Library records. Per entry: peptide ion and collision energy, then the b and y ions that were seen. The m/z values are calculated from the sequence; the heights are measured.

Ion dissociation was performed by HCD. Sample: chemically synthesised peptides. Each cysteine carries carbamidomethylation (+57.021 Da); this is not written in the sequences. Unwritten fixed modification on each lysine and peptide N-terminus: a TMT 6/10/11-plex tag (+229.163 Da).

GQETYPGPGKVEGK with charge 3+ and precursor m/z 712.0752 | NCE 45
287.192	38 b1
376.276	21 y1
415.250	49 b2
433.297	51 y2
509.837	3 y5 2+
538.347	2 y6 2+
544.293	100 b3
562.340	43 y3
586.874	17 y7 2+
615.385	13 y8 2+
645.341	99 b4
661.408	34 y4
663.911	31 y9 2+
737.409	10 b10 2+
745.443	3 y10 2+
786.943	2 b11 2+
808.404	47 b5
851.464	2 b12 2+
905.457	6 b6
962.478	13 b7
1075.688	9 y6
1116.552	2 b9
1229.762	8 y8
1326.815	15 y9
1489.878	1 y10

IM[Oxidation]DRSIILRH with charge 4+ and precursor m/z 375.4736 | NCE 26
156.077	38 y1
213.135	6 y3 2+
269.677	8 y4 2+
298.859	2 y7 3+
312.178	28 y2
343.254	18 b1
369.735	1 y6 2+
381.212	13 b4 2+
424.729	49 b5 2+
425.262	100 y3
447.785	2 y7 2+
448.606	16 b9 3+
481.271	74 b6 2+
490.290	2 b2
505.299	2 y8 2+
537.813	16 b7 2+
538.346	26 y4
578.816	4 y9 2+
594.355	3 b8 2+
605.317	3 b3
738.462	1 y6

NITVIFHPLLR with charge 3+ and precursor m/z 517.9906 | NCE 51
175.119	45 y1
249.674	1 y4 2+
288.203	10 y2
344.213	94 b1
401.287	9 y3
457.297	62 b2
498.340	51 y4
558.345	100 b3
635.399	6 y5
657.413	35 b4
770.497	6 b5
782.467	4 y6
895.551	2 y7

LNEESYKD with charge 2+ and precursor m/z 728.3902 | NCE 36
343.254	100 b1
457.297	46 b2
491.303	55 y2
586.340	49 b3
654.366	31 y3
661.871	78 b7 2+
715.382	65 b4
741.398	69 y4
802.414	34 b5
870.441	32 y5
965.478	15 b6
999.483	18 y6
1113.526	54 y7

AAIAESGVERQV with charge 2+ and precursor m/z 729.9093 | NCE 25
246.145	8 y2
301.207	45 b1
372.244	43 b2
402.246	43 y3
485.328	50 b3
531.289	4 y4
556.366	17 b4
607.341	100 b10 2+
671.370	50 b11 2+
685.408	48 b5
687.378	8 y6
772.440	9 b6
774.410	41 y7
829.462	5 b7
928.530	11 b8
974.490	23 y9
1057.573	14 b9
1087.574	12 y10
1158.611	18 y11